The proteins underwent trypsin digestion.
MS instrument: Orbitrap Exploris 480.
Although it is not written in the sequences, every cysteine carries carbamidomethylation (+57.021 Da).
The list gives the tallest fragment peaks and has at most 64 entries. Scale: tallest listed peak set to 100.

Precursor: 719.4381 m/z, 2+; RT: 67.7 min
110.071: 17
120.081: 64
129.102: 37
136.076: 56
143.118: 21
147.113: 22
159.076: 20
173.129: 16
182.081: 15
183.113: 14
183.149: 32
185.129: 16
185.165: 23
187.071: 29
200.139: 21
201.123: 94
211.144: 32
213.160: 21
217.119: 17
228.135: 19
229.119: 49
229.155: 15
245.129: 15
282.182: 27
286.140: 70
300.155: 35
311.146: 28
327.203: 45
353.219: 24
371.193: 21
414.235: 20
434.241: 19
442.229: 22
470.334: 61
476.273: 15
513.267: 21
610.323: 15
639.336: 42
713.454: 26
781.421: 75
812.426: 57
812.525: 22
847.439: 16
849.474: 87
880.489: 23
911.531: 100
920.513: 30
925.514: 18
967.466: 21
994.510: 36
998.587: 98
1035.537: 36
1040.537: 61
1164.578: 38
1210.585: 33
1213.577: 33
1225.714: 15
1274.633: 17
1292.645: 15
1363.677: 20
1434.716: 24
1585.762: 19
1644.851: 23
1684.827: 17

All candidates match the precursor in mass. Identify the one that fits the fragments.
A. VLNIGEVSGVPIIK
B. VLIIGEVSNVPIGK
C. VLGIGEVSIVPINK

The peptide is VLNIGEVSGVPIIK (A). Ion types: b and y; matched: 8 for A, 3 for B and 4 for C.

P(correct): 0.99
Peaks accounted for:
129.102	y1-H2O
147.113	y1
185.165	a2
213.160	b2
327.203	b3
470.334	y4
713.454	y7
812.525	y8
998.587	y10
1225.714	y12